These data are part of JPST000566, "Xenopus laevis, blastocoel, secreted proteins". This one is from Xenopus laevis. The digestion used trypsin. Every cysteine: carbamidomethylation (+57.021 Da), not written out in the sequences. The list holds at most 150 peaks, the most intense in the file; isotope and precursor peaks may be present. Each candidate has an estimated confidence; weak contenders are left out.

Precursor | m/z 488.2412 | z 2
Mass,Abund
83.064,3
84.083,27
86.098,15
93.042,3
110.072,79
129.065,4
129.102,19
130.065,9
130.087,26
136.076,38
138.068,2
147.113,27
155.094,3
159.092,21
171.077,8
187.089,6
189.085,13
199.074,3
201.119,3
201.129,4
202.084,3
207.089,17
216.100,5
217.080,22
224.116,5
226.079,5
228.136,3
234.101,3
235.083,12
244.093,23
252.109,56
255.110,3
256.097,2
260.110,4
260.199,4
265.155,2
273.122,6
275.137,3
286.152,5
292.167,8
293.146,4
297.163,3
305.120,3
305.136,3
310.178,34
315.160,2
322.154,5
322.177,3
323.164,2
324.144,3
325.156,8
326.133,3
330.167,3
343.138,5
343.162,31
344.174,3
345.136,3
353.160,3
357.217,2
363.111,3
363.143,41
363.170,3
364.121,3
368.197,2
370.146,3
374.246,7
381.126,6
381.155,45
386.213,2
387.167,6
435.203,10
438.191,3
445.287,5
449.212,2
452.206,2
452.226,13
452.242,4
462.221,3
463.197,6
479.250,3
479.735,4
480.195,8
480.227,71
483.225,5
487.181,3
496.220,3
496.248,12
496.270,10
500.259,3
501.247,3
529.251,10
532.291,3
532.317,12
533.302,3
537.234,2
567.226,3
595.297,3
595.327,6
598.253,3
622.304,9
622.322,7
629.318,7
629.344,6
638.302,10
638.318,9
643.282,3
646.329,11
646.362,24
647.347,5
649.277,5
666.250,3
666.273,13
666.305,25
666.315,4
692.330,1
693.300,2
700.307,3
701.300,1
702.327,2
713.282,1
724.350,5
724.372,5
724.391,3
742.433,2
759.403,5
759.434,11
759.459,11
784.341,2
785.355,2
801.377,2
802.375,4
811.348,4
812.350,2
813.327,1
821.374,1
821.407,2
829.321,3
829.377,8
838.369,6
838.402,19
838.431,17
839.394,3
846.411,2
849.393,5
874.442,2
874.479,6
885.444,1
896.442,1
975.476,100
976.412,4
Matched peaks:
mz,ion
84.083,Imm-K-NH3
110.072,Imm-H
129.102,y1-H2O
130.087,y1-NH3
136.076,Imm-Y
147.113,y1
159.092,Imm-W
216.100,int NE-CO
224.116,a2
226.079,int NE-H2O
234.101,b2-H2O
235.083,b2-NH3
244.093,int NE
252.109,b2
286.152,int VW
292.167,y2-H2O
293.146,y2-NH3
310.178,y2
325.156,int NEV-H2O
343.162,int NEV
353.160,a3
363.143,b3-H2O
364.121,b3-NH3
381.155,b3
452.226,a4
462.221,b4-H2O
463.197,b4-NH3
479.250,p-H2O++
479.735,p-NH3++
480.227,b4
496.248,y3
529.251,int NEVW
595.327,y4
638.302,a5
649.277,b5-NH3
666.305,b5
724.372,y5
801.377,a6
811.348,b6-H2O
812.350,b6-H2O isotope
821.374,y6-NH3
829.377,b6
838.402,y6
839.394,y6 isotope
975.476,p
Leading candidate: HNEVWYK 99%
PTMs: none; Formula: C46H62N12O12; Calculated mass: 974.4610 Da; Precursor error: +7.0 ppm; Explained intensity: 62%